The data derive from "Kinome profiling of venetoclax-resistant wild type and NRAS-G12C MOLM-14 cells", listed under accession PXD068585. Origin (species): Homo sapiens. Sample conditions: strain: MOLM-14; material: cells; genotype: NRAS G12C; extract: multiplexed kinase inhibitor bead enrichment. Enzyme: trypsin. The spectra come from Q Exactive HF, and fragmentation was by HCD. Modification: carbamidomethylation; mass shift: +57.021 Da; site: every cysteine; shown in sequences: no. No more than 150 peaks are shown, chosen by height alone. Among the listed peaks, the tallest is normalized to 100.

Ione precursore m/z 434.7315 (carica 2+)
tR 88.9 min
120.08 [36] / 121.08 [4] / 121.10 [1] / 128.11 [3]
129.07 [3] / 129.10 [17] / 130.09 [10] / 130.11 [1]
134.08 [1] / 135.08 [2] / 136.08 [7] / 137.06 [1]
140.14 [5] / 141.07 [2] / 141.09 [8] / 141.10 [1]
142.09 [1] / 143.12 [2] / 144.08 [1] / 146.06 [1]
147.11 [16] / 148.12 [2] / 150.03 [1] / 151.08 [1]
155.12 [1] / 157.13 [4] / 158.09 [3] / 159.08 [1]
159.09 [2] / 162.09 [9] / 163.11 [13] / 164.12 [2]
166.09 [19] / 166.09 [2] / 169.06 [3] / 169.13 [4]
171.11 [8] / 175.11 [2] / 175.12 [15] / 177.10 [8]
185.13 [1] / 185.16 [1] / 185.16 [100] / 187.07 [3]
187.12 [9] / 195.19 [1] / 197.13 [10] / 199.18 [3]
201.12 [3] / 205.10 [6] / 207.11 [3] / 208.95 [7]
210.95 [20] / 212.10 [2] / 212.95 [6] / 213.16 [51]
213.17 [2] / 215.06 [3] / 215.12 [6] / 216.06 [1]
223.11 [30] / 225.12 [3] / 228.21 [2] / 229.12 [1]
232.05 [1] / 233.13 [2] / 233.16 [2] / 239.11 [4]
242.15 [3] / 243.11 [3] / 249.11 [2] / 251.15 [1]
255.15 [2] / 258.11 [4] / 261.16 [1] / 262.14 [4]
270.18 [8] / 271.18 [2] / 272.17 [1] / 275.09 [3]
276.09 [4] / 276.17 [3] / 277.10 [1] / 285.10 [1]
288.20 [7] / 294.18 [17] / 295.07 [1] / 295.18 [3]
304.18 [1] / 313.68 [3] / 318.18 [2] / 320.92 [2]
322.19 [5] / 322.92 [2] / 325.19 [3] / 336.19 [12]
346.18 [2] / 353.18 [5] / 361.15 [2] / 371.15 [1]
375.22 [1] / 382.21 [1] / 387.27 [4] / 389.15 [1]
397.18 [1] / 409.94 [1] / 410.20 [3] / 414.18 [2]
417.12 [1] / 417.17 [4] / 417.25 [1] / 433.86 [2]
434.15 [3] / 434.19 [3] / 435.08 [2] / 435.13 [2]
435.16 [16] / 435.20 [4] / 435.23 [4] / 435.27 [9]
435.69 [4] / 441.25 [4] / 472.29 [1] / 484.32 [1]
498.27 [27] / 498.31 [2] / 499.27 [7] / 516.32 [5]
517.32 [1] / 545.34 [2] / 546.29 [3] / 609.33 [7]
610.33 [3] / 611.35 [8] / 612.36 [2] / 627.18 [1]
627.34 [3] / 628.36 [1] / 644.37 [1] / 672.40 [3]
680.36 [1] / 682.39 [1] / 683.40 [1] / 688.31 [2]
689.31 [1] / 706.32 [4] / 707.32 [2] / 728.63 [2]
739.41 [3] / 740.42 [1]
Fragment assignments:
120.08: imm. F
121.08: imm. F iso1
129.10: y1-H2O
130.09: y1-NH3
130.11: y1-H2O iso1
147.11: y1
148.12: y1 iso1
159.08: a2
169.06: b2-H2O
187.07: b2
242.15: internal-GAL
258.11: b3
276.17: y2-H2O
294.18: y2
295.18: y2 iso1
318.18: internal-LGF
353.18: b4-H2O
410.20: b5-H2O
441.25: y3
498.27: y4
499.27: y4 iso1
611.35: y5
612.36: y5 iso1
682.39: y6
739.41: y7
740.42: y7 iso1
Hits:
  EGALGFFK (confident, 99%)
Modifications: none; Chemical formula: C42H61N9O11; Calculated mass: 867.4491 Da; Backbone bonds with an ion: 7 of 7; Order not shown by the fragments: none